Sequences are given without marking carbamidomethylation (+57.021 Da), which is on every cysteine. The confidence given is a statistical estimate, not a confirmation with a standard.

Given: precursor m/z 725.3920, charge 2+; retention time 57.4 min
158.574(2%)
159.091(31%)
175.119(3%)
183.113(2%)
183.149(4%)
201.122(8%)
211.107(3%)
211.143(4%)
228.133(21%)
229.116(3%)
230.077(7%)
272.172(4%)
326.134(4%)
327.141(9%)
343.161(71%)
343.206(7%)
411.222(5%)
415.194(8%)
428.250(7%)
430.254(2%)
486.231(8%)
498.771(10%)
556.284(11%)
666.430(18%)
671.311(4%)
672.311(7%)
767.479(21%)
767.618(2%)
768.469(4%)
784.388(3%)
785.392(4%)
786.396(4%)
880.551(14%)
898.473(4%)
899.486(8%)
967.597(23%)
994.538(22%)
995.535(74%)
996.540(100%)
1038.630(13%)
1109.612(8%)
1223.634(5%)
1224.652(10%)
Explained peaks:
- 175.119: y1
- 556.284: y4
- 671.311: y5
- 784.388: y6
- 994.538: y8
- 228.133: b2
- 343.161: b3
- 211.107: b2-NH3
- 326.134: b3-NH3
Proposed sequence: LNDLPLIDFFSR (confidence 99%)
PTMs: none; Formula: C68H104N16O19; Precursor mass error: +2.1 ppm; Explained intensity: 24%; Protein match: Zn-dependent alcohol dehydrogenase class III (RAM_43205, A0A9R0P689); Residues: 290-301; Species: Amycolatopsis mediterranei; Order not fixed by the main ion series: L1-N2, P5-L6, F9-S11

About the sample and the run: The specimen is from Amycolatopsis mediterranei S699. Experimental condition: material: cells. The digest was prepared with trypsin. Recorded on Q Exactive.